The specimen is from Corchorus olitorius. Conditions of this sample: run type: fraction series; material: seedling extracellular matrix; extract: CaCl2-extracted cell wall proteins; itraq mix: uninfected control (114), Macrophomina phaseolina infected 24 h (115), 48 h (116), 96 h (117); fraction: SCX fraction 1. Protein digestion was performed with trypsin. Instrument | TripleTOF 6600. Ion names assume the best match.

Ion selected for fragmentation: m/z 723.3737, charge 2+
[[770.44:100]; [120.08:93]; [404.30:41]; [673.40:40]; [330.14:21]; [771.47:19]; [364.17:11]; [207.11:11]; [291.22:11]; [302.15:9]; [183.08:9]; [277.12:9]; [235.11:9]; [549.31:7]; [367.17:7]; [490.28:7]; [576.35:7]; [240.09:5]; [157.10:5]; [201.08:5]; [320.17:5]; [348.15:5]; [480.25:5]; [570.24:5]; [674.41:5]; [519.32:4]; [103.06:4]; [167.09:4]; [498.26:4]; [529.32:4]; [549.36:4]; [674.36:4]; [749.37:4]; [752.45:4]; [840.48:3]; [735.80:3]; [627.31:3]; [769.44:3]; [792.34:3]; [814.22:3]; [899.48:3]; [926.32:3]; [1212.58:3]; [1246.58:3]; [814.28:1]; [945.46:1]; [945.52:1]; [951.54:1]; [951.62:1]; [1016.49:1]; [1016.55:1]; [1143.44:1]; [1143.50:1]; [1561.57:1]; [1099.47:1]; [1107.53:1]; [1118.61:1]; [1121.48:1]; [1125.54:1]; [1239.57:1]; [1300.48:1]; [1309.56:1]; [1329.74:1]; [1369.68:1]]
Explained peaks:
m/z 291.22: y1 +K(itraq4)
m/z 404.30: y2 +L
m/z 519.32: y3 +D
m/z 576.35: y4 +G
m/z 673.40: y5 +P
m/z 770.44: y6 +P
m/z 201.08: b2 +(ac)-AS
m/z 348.15: b3 +F
m/z 752.45: y6-H2O
m/z 951.54: y8-H2O
m/z 330.14: b3-H2O
m/z 207.11: SF-CO internal
m/z 235.11: SF internal
m/z 277.12: FE internal
m/z 480.25: PPGDL internal
m/z 120.08: imm F
Peptide call: (ac)-ASFEQAPPGDLK(itraq4) - near certain
Modifications: acetylation on the N-terminus and an iTRAQ 4-plex tag on K12; Precursor mass error: +0.6 ppm; Cleavages seen: 8 of 11; Protein match: Cytochrome c, class IA/ IB (COLO4_17693, A0A1R3JBS1); Location: 2-13; Protein's organism: Corchorus olitorius; Observed mass: 1444.733 Da